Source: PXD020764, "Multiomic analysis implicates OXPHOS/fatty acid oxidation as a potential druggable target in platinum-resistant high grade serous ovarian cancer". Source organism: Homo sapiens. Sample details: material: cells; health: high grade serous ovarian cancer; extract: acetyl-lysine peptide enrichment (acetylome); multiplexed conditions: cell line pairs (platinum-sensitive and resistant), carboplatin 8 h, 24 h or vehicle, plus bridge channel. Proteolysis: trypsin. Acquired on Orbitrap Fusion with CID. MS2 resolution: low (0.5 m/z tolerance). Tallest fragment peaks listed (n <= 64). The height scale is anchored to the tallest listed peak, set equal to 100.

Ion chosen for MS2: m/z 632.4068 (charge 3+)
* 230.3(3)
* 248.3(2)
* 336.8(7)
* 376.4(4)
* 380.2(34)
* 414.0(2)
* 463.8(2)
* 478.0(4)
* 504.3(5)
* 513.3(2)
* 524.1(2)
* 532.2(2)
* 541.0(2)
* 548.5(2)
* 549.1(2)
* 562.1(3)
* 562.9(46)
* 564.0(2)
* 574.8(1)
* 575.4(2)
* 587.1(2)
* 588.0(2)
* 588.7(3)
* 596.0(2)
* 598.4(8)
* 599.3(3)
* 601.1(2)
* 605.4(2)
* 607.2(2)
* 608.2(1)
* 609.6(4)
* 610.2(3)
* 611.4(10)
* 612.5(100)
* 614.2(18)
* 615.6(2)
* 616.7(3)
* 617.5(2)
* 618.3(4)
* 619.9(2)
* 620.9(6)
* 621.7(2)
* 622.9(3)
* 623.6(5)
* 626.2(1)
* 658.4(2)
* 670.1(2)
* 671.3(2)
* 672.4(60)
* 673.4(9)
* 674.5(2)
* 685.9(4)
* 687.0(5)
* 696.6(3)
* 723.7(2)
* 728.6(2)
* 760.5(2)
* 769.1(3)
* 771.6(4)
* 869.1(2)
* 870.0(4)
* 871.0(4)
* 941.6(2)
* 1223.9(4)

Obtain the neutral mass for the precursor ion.
It is 1894.199 Da, since (m/z − 1.00728) × 3 gives that value.

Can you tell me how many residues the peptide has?
A total of 11 residues.

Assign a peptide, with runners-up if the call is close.
(tmt)-K(tmt)APAQK(ac)VPAQK(tmt)
Posterior probability: 99%

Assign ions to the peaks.
y1+ 376.4; y2+ 504.3; y3+ 575.4; y4+ 672.4; y4++ 336.8; y5+ 771.6; b2+ 658.4; b5++ 478.0; b6++ 562.9; b7+ 1223.9; b7++ 612.5; b9++ 696.6; y9-NH3++ 611.4; y4+ iso1 673.4